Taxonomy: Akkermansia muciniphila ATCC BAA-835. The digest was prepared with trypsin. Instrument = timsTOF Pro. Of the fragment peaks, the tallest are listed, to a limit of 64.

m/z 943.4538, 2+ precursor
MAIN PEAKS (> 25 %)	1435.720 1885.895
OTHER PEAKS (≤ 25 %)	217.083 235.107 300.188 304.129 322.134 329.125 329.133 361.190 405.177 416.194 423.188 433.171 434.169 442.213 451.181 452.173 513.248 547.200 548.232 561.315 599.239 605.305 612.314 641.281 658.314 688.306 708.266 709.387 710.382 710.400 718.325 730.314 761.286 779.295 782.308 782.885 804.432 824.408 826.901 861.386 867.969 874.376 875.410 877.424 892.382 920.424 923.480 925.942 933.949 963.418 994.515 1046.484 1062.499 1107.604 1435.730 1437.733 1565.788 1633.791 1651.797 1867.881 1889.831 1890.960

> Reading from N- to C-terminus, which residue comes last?
Lysine [K].

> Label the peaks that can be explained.
SE internal: 217.08
b2+: 235.11
b3-H2O+: 304.13
b3+: 322.13
PC[+57.0215]A internal: 329.13
C[+57.0215]ALA internal: 416.19
a4+: 423.19
b4-H2O+: 433.17
PC[+57.0215]AL internal: 442.21
b4+: 451.18
PC[+57.0215]ALA internal: 513.25
b5+: 548.23
PC[+57.0215]ALAV internal: 612.31
b6+: 708.27
y7+: 709.39
b7-H2O+: 761.29
b7+: 779.30
y15++: 782.89
y8+: 824.41
b8-H2O+: 874.38
b8+: 892.38
y9+: 923.48
b9+: 963.42
y10+: 994.52
b10+: 1062.50
y11+: 1107.60
y14+: 1435.72
y16-H2O+: 1633.79
y16+: 1651.80
precursor+: 1885.90

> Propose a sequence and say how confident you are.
{"SFSEPC[+57.0215]ALAVDFGGTSIK": "99%"}